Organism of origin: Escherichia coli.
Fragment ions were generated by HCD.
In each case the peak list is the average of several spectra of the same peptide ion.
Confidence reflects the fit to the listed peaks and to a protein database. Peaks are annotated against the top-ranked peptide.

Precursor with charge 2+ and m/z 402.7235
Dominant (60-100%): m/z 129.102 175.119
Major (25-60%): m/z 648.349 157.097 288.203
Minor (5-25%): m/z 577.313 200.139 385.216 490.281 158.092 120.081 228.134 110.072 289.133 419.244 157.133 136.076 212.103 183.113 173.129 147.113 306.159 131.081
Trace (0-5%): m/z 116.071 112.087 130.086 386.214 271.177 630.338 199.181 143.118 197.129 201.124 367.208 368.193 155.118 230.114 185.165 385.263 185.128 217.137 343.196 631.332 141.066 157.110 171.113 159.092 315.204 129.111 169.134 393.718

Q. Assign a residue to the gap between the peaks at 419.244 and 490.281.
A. The residue mass of alanine (A) is 71.037, which matches the gap of 71.037.

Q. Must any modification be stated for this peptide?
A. No, none.

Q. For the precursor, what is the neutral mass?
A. Result 803.432 Da; calc: (m/z − 1.00728) × 2.

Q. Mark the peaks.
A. 129.102 is a2; 175.119 is y1; 648.349 is y6; 157.097 is b2; 577.313 is y5; 200.139 is a3; 490.281 is y4; 158.092 is y1-NH3; 228.134 is b3; 289.133 is y2-NH3; 419.244 is y3; 157.133 is internal AL-CO; 212.103 is internal ASA-H2O; 306.159 is y2; 112.087 is R-NH3 immonium; 143.118 is internal VA-CO; 368.193 is b5-H2O; 230.114 is internal ASA; 185.128 is internal AL; 343.196 is internal ASAL; 157.110 is y1-H2O; 171.113 is internal VA; 129.111 is R immonium; 393.718 is precursor-H2O++

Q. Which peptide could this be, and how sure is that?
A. GVASALMR - 0.99

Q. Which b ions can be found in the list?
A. b2 and b3.

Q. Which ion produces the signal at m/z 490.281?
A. Assignment for m/z 490.281: y4, i.e. the last 4 residues (ALMR), charge 1+.

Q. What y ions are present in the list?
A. y1, y2, y3, y4, y5 and y6.